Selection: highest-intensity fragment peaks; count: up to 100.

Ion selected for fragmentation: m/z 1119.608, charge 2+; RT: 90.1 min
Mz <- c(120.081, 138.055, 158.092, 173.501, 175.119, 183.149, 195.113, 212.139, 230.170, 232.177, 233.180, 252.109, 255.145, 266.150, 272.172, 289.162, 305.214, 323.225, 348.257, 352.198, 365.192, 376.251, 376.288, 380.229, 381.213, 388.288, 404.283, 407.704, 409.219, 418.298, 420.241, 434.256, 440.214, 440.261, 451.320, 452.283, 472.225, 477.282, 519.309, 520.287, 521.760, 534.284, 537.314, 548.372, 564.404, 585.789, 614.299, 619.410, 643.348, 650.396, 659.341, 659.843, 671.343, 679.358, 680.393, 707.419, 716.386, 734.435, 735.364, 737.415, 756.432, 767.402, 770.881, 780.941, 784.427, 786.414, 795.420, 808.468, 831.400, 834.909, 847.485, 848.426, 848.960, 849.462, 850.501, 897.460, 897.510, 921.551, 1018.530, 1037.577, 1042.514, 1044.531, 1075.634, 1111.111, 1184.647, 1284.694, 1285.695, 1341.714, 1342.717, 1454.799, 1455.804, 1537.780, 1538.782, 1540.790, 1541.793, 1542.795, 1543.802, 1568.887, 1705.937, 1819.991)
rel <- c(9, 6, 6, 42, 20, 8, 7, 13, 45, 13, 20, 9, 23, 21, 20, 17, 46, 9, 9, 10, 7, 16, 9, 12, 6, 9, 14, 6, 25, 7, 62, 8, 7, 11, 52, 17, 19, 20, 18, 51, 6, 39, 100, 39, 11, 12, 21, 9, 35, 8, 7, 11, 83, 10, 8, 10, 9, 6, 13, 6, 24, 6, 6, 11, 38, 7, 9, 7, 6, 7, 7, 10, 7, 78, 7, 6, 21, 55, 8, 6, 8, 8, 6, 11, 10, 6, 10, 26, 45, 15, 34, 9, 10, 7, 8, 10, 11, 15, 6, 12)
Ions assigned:
| m/z | ion |
|---|---|
| 120.081 | Imm-F |
| 158.092 | y1-NH3 |
| 175.119 | y1 |
| 195.113 | internal PP |
| 252.109 | internal NH |
| 255.145 | y2-NH3 |
| 266.150 | internal PPA |
| 272.172 | y2 |
| 305.214 | intact tag |
| 365.192 | internal NHL |
| 420.241 | b1 |
| 440.261 | y4 |
| 520.287 | y5-NH3 |
| 534.284 | b2 |
| 537.314 | y5 |
| 643.348 | a3 |
| 650.396 | y6 |
| 659.341 | b9(2+) |
| 659.843 | b9(2+) M+1 |
| 671.343 | b3 |
| 707.419 | y7 |
| 756.432 | a4 |
| 767.402 | b4-NH3 |
| 784.427 | b4 |
| 808.468 | y8 |
| 897.510 | b5 |
| 921.551 | y9 |
| 1037.577 | b7-H2O |
| 1184.647 | b8-H2O |
| 1284.694 | y12 |
| 1341.714 | y13 |
| 1454.799 | y14 |
Possible sequences:
1. (+304.21)-DNHLLGTFDLTGIPPAPR | 99%
Modifications: a TMTpro tag on the N-terminus; Chemical formula: C95[13C]7H161N25[15N]2O29; Bonds covered: 14 of 17; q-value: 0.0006; From protein: Endoplasmic reticulum chaperone BiP (Hspa5, P06761); Protein's organism: Rattus norvegicus; Precursor neutral mass: 2237.201 Da

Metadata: The sample is from Rattus norvegicus. Recorded for this sample: material: whole brain. The proteins had been digested by trypsin. Setup: Orbitrap Fusion, HCD.